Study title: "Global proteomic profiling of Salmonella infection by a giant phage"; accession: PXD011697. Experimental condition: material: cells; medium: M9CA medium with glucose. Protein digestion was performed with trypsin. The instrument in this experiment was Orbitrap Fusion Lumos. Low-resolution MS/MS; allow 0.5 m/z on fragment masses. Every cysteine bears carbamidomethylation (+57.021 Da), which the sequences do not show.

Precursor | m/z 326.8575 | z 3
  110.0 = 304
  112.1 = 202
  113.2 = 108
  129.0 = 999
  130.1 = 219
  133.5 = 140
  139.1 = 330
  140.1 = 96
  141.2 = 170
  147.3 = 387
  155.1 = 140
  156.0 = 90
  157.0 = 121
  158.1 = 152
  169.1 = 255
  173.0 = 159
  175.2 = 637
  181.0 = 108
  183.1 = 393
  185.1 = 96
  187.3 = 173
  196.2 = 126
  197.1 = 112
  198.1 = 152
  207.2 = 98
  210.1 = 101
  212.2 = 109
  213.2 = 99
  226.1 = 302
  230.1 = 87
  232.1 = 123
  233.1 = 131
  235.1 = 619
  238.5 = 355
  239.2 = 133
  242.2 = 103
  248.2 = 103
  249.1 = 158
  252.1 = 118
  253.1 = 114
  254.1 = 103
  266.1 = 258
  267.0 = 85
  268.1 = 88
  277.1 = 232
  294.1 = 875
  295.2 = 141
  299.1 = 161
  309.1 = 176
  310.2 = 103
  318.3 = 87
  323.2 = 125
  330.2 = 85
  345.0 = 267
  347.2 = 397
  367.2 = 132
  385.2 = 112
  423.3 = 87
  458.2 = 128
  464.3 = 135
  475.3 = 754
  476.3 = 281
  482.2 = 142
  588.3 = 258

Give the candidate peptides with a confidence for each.
RHPLKGDR (prob. 0.98)

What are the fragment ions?
immonium H at 110.0; a1 at 129.0; y1-NH3 at 158.1; y1 at 175.2; y4++ at 238.5; a2 at 266.1; b2-NH3 at 277.1; b2 at 294.1; y3-NH3 at 330.2; y3 at 347.2; y4 at 475.3; y4 iso1 at 476.3; y5 at 588.3